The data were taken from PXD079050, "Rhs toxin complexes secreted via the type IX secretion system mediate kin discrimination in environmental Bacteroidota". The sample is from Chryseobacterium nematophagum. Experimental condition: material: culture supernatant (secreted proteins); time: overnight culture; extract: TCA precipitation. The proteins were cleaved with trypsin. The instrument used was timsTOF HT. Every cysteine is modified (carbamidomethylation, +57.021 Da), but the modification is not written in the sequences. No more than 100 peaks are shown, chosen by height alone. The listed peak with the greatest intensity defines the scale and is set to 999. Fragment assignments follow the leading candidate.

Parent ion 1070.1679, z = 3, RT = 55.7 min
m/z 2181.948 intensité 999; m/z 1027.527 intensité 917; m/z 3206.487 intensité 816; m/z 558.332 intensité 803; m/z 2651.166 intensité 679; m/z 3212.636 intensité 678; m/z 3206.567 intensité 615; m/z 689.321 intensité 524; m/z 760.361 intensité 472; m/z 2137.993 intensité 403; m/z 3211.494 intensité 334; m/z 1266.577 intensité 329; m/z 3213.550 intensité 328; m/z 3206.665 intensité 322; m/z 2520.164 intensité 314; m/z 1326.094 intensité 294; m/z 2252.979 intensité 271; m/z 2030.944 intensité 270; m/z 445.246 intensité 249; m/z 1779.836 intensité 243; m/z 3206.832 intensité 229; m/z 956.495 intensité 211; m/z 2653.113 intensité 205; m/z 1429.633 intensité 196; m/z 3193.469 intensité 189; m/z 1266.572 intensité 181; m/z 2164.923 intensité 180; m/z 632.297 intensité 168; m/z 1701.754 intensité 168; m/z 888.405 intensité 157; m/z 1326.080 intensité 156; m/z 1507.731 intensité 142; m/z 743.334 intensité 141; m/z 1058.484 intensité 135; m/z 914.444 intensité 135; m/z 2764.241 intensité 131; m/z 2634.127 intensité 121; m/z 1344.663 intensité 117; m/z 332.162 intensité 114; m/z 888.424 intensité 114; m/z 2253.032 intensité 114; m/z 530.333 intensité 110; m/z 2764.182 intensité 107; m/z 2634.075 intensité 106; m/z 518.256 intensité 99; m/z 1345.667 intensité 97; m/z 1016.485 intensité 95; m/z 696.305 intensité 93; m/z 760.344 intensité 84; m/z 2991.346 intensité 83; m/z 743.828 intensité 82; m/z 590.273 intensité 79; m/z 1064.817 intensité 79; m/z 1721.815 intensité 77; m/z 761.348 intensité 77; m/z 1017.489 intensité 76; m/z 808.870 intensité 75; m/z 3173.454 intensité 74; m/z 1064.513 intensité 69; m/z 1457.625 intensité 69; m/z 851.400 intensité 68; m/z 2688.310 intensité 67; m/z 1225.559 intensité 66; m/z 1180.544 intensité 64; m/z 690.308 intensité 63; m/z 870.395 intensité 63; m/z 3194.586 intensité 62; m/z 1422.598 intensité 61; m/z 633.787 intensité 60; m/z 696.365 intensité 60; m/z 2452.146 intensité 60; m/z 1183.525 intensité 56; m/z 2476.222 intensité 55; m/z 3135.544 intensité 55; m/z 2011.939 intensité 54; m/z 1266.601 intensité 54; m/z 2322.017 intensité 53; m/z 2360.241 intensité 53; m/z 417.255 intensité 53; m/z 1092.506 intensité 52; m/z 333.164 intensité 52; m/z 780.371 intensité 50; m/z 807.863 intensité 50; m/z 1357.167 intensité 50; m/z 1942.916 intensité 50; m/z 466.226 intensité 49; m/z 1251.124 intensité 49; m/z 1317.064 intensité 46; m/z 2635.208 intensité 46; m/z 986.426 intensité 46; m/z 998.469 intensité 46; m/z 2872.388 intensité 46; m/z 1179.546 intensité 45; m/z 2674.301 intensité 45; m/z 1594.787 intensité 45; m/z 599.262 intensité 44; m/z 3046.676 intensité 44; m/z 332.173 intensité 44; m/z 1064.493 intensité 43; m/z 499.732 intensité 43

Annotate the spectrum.
y5 = 518.256, y6 = 632.297, y7 = 689.321, y8 = 760.361, y9 = 888.424, y10 = 1016.485, y11 = 1179.546, y11^2 = 590.273, y12 = 1266.572, y12^2 = 633.787, y13 = 1429.633, y15^2 = 807.863, y16 = 1701.754, y20 = 2181.948, y21 = 2252.979, y24 = 2651.166, y24^2 = 1326.080, y25 = 2764.241, b3 = 332.162, b4 = 445.246, b5 = 558.332, b8 = 956.495, b9 = 1027.527, b12 = 1344.663, b13 = 1507.731, b14 = 1594.787, b16 = 1779.836, b17 = 1942.916, b22 = 2520.164, b27 = 2991.346, y8-17 = 743.334, y9-18 = 870.395, y10-18 = 998.469, y10-18^2 = 499.732, y20-17 = 2164.923, y24-17 = 2634.127, y24-18^2 = 1317.064, b18-18 = 2011.939, a4 = 417.255, b3 M+1 = 333.164, y10 M+1 = 1017.489, y11 M+1 = 1180.544, b12 M+1 = 1345.667

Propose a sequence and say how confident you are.
  M(+15.99)IALLPDWAPGYYSQGYSYQQAGNNDAAK, 99%

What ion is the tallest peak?
m/z 2181.948 is identified as y20, representing the last 20 residues (PGYYSQGYSYQQAGNNDAAK), charge 1+.

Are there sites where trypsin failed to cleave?
None.

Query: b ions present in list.
b3, b4, b5, b8, b9, b12, b13, b14, b16, b17, b22 and b27.

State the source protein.
Tetratricopeptide repeat protein (D1631_17585, A0A3M7TKP4), residues 454 to 482 (other genes whose proteins hold it: 1).